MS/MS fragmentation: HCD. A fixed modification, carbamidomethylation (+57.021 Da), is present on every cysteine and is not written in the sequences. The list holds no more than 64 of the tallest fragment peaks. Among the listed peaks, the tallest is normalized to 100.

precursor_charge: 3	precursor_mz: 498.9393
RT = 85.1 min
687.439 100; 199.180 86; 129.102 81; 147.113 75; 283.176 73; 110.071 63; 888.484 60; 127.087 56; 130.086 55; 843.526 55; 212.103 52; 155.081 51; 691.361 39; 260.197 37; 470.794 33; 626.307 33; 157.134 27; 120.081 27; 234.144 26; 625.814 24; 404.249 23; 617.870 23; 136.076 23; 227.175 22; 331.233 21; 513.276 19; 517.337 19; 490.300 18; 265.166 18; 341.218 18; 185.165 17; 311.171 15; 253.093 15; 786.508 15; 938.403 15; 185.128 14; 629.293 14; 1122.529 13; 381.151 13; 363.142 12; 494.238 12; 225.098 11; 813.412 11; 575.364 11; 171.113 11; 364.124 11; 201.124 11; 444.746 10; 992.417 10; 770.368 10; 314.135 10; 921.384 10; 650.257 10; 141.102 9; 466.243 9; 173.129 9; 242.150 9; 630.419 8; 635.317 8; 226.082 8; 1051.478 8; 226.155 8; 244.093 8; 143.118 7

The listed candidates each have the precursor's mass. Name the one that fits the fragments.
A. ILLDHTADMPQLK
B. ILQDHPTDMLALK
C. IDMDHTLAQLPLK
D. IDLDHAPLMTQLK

It's B: ILQDHPTDMLALK.

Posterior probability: 99%
Assignments: {"a2": 199.180, "y1-H2O": 129.102, "y1": 147.113, "imm H": 110.071, "y8": 888.484, "y1-NH3": 130.086, "y12++": 691.361, "y2": 260.197, "y11-NH3++": 626.307, "y11-H2O++": 625.814, "b2": 227.175, "y3": 331.233, "y9++": 513.276, "PTDMLA internal": 629.293, "QDH internal": 381.151, "LQDH internal": 494.238, "y8++": 444.746, "PTD internal": 314.135, "b9": 1051.478}